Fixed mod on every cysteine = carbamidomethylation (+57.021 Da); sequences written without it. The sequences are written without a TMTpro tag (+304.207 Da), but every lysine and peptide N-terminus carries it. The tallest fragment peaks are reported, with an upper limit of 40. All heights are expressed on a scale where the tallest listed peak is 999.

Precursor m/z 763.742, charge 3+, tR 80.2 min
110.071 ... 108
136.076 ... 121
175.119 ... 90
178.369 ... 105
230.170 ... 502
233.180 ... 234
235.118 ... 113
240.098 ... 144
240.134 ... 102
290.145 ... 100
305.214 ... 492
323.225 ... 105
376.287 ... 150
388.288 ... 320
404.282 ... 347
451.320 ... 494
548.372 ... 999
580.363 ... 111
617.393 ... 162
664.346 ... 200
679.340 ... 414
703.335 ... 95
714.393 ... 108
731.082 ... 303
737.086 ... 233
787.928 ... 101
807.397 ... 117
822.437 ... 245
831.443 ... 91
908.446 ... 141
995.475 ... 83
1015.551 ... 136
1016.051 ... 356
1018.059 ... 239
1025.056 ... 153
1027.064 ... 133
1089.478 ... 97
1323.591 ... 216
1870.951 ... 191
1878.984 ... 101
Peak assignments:
y1+ 451.320
y2+ 548.372
b1+ 404.282
b3+ 679.340
b4+ 807.397
b5+ 908.446
b6+ 995.475
b7++ 714.393
b8++ 787.928
y3-H3PO4+ 617.393
b9-H3PO4++ 822.437
a1+ 376.287
prec-H3PO4+++ 731.082
intact tag 305.214
Putative IDs: {"VCDQTSKFS[+79.9663]PK": 0.99}
PTMs: phosphorylation on S9; Monoisotopic mass: 2288.2058 Da; Matched intensity: 49%; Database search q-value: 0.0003; From protein: Transcriptional regulator ATRX (Atrx, Q61687); Protein's organism: Mus musculus

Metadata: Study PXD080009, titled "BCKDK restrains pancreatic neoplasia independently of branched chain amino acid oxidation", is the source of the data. Organism of origin: Mus musculus. Recorded for this sample: material: pancreas tissue; extract: phosphopeptide enrichment (Fe-NTA). Digest: trypsin. The instrument was Orbitrap Fusion Lumos, and the fragmentation method was HCD.